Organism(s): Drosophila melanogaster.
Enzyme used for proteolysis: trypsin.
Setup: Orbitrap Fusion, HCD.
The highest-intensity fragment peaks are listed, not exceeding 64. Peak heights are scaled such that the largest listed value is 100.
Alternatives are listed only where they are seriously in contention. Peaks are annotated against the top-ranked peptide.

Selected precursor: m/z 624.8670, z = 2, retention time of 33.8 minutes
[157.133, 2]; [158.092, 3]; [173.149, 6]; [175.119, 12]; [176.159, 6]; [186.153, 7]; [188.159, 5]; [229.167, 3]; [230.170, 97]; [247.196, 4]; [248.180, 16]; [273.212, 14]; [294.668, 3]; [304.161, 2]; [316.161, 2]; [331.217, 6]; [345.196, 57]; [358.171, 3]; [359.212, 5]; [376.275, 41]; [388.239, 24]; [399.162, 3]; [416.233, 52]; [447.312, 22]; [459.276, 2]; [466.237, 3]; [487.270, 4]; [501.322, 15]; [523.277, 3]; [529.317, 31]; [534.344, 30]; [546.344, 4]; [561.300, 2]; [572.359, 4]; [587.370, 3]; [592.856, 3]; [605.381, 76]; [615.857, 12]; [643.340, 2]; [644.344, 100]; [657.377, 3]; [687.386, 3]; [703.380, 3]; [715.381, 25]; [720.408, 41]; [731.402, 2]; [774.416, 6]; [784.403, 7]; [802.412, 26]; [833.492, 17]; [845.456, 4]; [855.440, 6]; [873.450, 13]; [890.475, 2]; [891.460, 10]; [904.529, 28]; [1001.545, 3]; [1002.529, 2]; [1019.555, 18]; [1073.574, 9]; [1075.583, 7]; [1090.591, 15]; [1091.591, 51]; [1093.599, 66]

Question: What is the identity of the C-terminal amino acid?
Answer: K = lysine.

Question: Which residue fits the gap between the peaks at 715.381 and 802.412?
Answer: A gap of 87.031 fits serine (S), residue mass 87.032.

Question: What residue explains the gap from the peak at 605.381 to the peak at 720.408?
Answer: The gap equals 115.027 and corresponds to aspartate (D), which has a residue mass of 115.027.

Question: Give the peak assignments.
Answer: intact tag = 230.17; b1 = 345.20; y1 = 376.28; a2 = 388.24; b2 = 416.23; y2 = 447.31; a3 = 501.32; b3 = 529.32; y3 = 534.34; y4-18 = 587.37; y4 = 605.38; precursor-18^2+ = 615.86; b4 = 644.34; a5 = 687.39; y5-17 = 703.38; b5 = 715.38; y5 = 720.41; a6 = 774.42; b6-18 = 784.40; b6 = 802.41; y6 = 833.49; a7 = 845.46; b7-18 = 855.44; b7 = 873.45; y7 = 904.53

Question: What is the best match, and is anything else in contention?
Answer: (tmt)-DAIDASAK(tmt) - 0.90

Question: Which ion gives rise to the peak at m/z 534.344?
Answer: m/z 534.344 represents y3, namely the last 3 residues (SAK), charge 1+.

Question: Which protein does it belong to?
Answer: RE12410p (Dmel\CG10911, Q7JW48), residues 94 to 101.